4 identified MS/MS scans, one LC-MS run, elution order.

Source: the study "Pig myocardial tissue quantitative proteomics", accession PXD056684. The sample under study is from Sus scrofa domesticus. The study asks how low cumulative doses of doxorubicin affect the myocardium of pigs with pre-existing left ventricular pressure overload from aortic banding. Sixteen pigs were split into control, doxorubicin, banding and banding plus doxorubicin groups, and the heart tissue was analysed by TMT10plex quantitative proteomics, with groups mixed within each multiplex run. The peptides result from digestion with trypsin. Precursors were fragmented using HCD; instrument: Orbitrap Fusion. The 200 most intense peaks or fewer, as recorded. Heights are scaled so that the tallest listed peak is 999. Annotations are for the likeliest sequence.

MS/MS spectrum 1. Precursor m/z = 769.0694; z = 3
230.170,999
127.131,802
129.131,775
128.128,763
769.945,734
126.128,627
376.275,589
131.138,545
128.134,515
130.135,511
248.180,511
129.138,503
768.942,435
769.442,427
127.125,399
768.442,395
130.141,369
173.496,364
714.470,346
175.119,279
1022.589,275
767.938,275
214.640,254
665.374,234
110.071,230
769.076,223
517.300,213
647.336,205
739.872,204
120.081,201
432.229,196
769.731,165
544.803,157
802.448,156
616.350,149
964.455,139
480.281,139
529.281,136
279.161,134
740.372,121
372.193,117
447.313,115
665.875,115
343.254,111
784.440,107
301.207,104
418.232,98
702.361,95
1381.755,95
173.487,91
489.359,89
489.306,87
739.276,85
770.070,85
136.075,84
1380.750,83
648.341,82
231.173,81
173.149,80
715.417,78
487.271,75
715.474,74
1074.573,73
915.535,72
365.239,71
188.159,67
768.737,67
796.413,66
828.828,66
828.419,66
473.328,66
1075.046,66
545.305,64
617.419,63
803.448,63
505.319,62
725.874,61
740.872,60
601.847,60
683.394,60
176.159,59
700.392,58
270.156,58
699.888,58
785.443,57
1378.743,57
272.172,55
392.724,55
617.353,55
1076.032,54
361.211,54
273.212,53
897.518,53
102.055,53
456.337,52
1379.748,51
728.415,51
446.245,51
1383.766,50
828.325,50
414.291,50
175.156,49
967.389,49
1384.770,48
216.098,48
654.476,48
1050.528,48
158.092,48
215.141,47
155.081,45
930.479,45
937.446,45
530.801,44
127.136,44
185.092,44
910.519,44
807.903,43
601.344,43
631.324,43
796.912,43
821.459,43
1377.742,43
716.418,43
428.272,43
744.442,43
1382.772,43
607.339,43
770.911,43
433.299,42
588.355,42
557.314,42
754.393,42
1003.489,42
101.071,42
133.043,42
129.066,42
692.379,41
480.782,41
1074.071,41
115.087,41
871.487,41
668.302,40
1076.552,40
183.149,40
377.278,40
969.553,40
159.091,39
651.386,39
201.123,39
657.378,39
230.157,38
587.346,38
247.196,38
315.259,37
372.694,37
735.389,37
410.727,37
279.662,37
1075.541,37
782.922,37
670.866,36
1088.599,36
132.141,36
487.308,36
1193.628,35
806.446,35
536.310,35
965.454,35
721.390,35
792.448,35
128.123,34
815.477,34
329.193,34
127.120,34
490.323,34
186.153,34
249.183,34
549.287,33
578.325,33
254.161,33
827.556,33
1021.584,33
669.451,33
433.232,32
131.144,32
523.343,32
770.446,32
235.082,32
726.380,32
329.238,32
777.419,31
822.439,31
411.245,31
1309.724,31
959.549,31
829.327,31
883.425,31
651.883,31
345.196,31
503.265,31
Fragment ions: y1 +R at 175.119, y3 +PR at 428.272, y3++ at 214.640, y4 +E at 557.314, y4++ at 279.161, y6++ +AD at 372.193, b2 +[TMT6plex]-TD at 446.245, b3 +G at 503.265, b4 +L at 616.350, b5 +V at 715.417, b6 +S at 802.448, b7 +L at 915.535, y1-NH3 at 158.092, y3-NH3 at 411.245, y4-H2O++ at 270.156, b6-H2O at 784.440, b7-H2O at 897.518, a4 at 588.355, precursor+++ at 768.737, imm. E at 102.055, cleaved tag at 230.170, reporter ion at 126.128, reporter ion at 127.120, reporter ion at 127.125, reporter ion at 127.131, reporter ion at 127.136, reporter ion at 128.123, reporter ion at 128.128, reporter ion at 128.134, reporter ion at 129.131, reporter ion at 129.138, reporter ion at 130.135, reporter ion at 130.141, reporter ion at 131.138, reporter ion at 131.144, reporter ion isotope at 132.141, y3++ isotope at 215.141, cleaved tag isotope at 231.173, y4++ isotope at 279.662, y6++ isotope at 372.694, b4 isotope at 617.353, b5 isotope at 716.418, precursor+++ isotope at 769.076, b6-H2O isotope at 785.443, b6 isotope at 803.448
ID: [TMT6plex]-TDGLVSLLTTSEDADEPRR via the M+1 peak (0.99)
Theoretical neutral mass: 2303.1808 Da
Bonds covered: 10 of 18
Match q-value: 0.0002

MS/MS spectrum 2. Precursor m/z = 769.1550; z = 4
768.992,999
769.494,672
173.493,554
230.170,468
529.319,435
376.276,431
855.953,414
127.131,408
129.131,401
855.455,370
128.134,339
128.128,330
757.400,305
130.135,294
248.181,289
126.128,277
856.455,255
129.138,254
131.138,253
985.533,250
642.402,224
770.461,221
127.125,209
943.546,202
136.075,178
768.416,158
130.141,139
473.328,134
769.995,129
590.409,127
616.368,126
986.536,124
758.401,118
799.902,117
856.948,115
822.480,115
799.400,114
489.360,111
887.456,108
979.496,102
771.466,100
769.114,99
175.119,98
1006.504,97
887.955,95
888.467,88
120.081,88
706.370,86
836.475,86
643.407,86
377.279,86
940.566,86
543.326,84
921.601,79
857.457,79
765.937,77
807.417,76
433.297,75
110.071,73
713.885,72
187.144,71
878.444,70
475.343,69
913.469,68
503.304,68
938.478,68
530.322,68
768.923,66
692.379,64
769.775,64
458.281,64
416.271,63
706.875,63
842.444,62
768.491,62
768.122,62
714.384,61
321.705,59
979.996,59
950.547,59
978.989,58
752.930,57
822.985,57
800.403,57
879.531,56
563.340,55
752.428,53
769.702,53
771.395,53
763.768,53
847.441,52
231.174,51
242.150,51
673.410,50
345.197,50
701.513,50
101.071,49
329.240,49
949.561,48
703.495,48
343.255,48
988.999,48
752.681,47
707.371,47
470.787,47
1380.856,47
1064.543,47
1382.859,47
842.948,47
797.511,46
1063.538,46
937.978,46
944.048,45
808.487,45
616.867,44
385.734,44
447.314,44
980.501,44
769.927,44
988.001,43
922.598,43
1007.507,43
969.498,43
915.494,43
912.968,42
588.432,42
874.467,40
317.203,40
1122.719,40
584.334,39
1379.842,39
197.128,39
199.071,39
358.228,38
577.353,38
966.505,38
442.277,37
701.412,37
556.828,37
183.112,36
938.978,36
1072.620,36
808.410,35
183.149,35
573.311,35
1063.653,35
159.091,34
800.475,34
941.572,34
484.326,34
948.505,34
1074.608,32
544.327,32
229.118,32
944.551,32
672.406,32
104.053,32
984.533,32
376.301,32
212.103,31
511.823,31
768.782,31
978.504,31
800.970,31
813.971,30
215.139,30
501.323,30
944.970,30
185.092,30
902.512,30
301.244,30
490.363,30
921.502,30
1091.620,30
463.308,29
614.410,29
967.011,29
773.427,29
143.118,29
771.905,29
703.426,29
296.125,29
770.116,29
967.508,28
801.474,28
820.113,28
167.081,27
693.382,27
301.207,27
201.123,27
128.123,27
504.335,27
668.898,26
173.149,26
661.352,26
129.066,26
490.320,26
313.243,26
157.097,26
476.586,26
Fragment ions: y1 +R at 175.119, y5 at 573.311, y7 +PS at 757.400, y9 +QV at 984.533, b1 +[TMT6plex]-V at 329.240, b2 +S at 416.271, b6++ at 584.334, b8++ +ED at 706.370, b10++ +EG at 799.400, b13++ +LYT at 988.001, y9-H2O at 966.505, b11-NH3++ at 847.441, b13-H2O++ at 978.989, b13-NH3++ at 979.496, a1 at 301.244, imm. Q at 101.071, imm. F at 120.081, imm. Y at 136.075, cleaved tag at 230.170, reporter ion at 126.128, reporter ion at 127.125, reporter ion at 127.131, reporter ion at 128.123, reporter ion at 128.128, reporter ion at 128.134, reporter ion at 129.131, reporter ion at 129.138, reporter ion at 130.135, reporter ion at 130.141, reporter ion at 131.138, cleaved tag isotope at 231.174, b8++ isotope at 706.875, b8++ 2nd isotope at 707.371, y7 isotope at 758.401, b10++ isotope at 799.902, b10++ 2nd isotope at 800.403, y9-H2O isotope at 967.508, b13-NH3++ isotope at 979.996, b13-NH3++ 2nd isotope at 980.501, y9 isotope at 985.533, y9 2nd isotope at 986.536
ID: [TMT6plex]-VSC[Carbamidomethyl]AYK[TMT6plex]EDEGLYTIQVPSPFGPR via the M+2 peak (0.85) / [TMT6plex]-DLAIQLGMLDPAEK[TMT6plex]DEQGM[Oxidation]PVTAR via the M+1 peak (0.10)
Theoretical neutral mass: 3070.5840 Da
Bonds covered: 10 of 22
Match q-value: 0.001

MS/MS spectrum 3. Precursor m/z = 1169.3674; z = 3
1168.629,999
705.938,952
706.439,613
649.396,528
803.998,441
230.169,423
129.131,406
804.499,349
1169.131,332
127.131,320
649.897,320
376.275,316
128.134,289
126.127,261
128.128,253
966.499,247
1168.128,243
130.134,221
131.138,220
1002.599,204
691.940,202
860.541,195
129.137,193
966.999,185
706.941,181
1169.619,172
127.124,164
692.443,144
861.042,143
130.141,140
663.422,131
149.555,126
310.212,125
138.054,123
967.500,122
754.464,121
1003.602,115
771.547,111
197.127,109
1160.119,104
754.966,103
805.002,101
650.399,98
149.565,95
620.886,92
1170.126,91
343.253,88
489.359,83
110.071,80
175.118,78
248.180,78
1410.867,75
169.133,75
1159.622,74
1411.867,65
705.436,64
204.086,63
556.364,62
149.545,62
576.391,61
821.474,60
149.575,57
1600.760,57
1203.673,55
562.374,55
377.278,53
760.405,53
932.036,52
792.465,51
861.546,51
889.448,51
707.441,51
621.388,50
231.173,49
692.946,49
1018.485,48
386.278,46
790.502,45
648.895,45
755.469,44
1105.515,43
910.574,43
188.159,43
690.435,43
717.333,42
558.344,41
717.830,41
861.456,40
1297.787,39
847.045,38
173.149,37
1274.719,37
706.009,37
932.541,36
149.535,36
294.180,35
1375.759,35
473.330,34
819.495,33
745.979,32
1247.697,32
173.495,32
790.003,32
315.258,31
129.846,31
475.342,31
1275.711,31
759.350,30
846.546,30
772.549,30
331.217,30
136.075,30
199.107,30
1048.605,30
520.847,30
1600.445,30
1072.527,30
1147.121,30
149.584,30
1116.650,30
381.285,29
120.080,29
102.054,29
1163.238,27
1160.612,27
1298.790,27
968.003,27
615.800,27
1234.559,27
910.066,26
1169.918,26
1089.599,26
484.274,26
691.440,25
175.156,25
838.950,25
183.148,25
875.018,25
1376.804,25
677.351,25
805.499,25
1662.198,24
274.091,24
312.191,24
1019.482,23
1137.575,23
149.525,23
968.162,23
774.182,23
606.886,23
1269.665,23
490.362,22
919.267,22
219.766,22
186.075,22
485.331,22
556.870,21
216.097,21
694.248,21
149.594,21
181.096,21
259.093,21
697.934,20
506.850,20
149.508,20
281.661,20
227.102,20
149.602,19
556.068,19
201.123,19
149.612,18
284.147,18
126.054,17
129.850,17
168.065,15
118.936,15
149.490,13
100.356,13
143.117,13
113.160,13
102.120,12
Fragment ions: y1 +K[TMT6plex] at 376.275, y2 +L at 489.359, y3 +S at 576.391, y4 +S at 663.422, y5 +E at 792.465, y7 +PL at 1002.599, y8 +N at 1116.650, y9 +S at 1203.673, y10 +A at 1274.719, y11 +T at 1375.759, b1 +[TMT6plex]-I at 343.253, b3 +AK[TMT6plex] at 771.547, b3++ at 386.278, b5++ +PT at 485.331, b6++ +A at 520.847, b7++ +A at 556.364, b8++ +E at 620.886, b9 +G at 1297.787, b9++ at 649.396, b10 +L at 1410.867, b10++ at 705.938, b11++ +P at 754.464, b12++ +V at 803.998, b13++ +L at 860.541, b14++ +V at 910.066, a1 at 315.258, internal-PV-CO at 169.133, internal-PT-H2O at 181.096, internal-PV at 197.127, internal-PT at 199.107, internal-SL at 201.123, internal-PTL-H2O at 294.180, internal-LPV at 310.212, internal-PTL at 312.191, internal-PTLTA at 484.274, imm. E at 102.054, cleaved tag at 230.169, reporter ion at 126.127, reporter ion at 127.124, reporter ion at 127.131, reporter ion at 128.128, reporter ion at 128.134, reporter ion at 129.131, reporter ion at 129.137, reporter ion at 130.134, reporter ion at 130.141, reporter ion at 131.138, cleaved tag isotope at 231.173, y1 isotope at 377.278, y2 isotope at 490.362, b7++ isotope at 556.870, b8++ isotope at 621.388, b9++ isotope at 649.897, b9++ 2nd isotope at 650.399, b10++ isotope at 706.439, b10++ 2nd isotope at 706.941, b10++ 3rd isotope at 707.441, b11++ isotope at 754.966, b11++ 2nd isotope at 755.469, b3 isotope at 772.549, b12++ isotope at 804.499, b12++ 2nd isotope at 805.002, b12++ 3rd isotope at 805.499, b13++ isotope at 861.042, b13++ 2nd isotope at 861.546, b14++ isotope at 910.574, y7 isotope at 1003.602, b9 isotope at 1298.790, b10 isotope at 1411.867
ID: [TMT6plex]-IAK[TMT6plex]PTAAEGLPVLVPTLTASNPLESSLK[TMT6plex] via the M+1 peak (0.99)
Theoretical neutral mass: 3504.0787 Da
Bonds covered: 22 of 27
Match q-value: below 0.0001

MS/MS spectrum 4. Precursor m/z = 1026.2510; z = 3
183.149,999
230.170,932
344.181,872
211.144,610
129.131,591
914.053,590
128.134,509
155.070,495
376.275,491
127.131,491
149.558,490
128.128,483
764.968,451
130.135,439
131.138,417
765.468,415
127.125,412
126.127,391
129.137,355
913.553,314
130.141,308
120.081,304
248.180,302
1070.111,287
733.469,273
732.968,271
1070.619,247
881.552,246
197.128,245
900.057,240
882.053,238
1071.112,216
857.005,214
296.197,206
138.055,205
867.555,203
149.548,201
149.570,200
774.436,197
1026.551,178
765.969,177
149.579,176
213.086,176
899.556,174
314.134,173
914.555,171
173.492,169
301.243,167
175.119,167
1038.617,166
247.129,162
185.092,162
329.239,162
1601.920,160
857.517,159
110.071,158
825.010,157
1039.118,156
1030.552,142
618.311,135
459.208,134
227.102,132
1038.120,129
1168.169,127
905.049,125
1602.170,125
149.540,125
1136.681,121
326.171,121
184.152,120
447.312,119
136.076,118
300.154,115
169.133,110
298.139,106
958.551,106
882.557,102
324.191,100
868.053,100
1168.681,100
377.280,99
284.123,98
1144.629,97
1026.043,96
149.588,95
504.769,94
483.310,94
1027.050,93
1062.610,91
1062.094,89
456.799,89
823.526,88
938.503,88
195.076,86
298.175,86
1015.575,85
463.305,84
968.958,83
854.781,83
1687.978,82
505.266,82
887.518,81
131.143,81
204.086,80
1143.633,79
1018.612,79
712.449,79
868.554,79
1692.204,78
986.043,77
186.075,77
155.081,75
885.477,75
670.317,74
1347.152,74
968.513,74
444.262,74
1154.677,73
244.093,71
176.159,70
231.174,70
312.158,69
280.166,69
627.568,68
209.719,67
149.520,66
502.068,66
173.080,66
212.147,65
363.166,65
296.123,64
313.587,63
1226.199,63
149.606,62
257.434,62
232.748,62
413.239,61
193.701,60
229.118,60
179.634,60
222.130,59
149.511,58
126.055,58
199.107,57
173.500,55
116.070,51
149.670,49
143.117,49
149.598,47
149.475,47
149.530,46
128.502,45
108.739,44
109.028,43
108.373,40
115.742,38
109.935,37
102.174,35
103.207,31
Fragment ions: y2 +ID at 247.129, y3 +P at 344.181, y4 +D at 459.208, y9 at 938.503, b1 +[TMT6plex]-V at 329.239, b5 at 774.436, b6 +L at 887.518, b7 +A at 958.551, b8 +G at 1015.575, b11++ +VGK[TMT6plex] at 764.968, b13++ +PS at 857.005, b14++ +L at 913.553, b17++ +PSE at 1070.111, b19++ +PV at 1168.169, y2-H2O at 229.118, y3-H2O at 326.171, y21-NH3++ at 1143.633, b3-CH4SO at 483.310, b6-CH4SO at 823.526, b14-NH3++ at 905.049, a1 at 301.243, internal-PSL-H2O at 280.166, internal-PSE-H2O at 296.123, internal-PVV at 296.197, internal-PSL at 298.175, internal-ALD at 300.154, internal-PSE at 314.134, cleaved tag at 230.170, reporter ion at 126.127, reporter ion at 127.125, reporter ion at 127.131, reporter ion at 128.128, reporter ion at 128.134, reporter ion at 129.131, reporter ion at 129.137, reporter ion at 130.135, reporter ion at 130.141, reporter ion at 131.138, reporter ion at 131.143, cleaved tag isotope at 231.174, b11++ isotope at 765.468, b11++ 2nd isotope at 765.969, b14++ isotope at 914.053, b14++ 2nd isotope at 914.555, b17++ isotope at 1070.619, b17++ 2nd isotope at 1071.112, b19++ isotope at 1168.681
ID: [TMT6plex]-VM[Oxidation]AINLAGVGK[TMT6plex]PSLPSEPVVALDPID (0.99)
Theoretical neutral mass: 3075.7296 Da
Bonds covered: 13 of 25
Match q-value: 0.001